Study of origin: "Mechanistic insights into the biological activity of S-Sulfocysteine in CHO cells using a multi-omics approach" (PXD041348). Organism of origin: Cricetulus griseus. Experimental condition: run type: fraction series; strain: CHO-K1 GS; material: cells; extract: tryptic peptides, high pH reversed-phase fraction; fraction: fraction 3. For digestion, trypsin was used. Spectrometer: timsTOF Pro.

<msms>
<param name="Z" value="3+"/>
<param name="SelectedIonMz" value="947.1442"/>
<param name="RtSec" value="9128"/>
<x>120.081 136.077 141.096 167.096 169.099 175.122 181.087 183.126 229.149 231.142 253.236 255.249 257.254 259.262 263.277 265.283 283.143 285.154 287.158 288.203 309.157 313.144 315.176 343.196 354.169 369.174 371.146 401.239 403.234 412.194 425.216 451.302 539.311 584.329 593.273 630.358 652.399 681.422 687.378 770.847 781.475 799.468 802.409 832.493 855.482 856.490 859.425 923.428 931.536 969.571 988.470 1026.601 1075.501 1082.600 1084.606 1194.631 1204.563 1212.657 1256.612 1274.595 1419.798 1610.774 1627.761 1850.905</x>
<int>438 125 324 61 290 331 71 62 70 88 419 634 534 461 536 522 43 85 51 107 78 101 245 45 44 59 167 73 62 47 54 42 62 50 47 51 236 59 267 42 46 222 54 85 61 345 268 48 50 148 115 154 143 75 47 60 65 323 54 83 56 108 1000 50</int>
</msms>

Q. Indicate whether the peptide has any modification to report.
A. Yes, a TMTpro tag on the N-terminus.

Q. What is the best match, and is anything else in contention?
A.
  (+304.21)-FSLFGLGGEPAGGAAQSEGDGGAVDLR	0.99

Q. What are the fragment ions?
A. y1 (175.122); y2 (288.203); y3 (403.234); y6 (630.358); y7 (687.378); y8 (802.409); y9 (859.425); y10 (988.470); y11 (1075.501); y13 (1274.595); y18 (1627.761); b2 (539.311); b3 (652.399); b4 (799.468); b5 (856.490); b6 (969.571); b7 (1026.601); b9 (1212.657); y12-18^2+ (593.273); int. PA (169.099); int. GLGG (285.154); int. PAGGAA (425.216); imm(F) (120.081)

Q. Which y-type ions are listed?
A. y1, y2, y3, y6, y7, y8, y9, y10, y11, y13 and y18.

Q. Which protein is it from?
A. Golgi-resident adenosine 3',5'-bisphosphate 3'-phosphatase (Bpnt2, A0A9J7FEK6), residues 36 to 62 (shared; other genes: 1).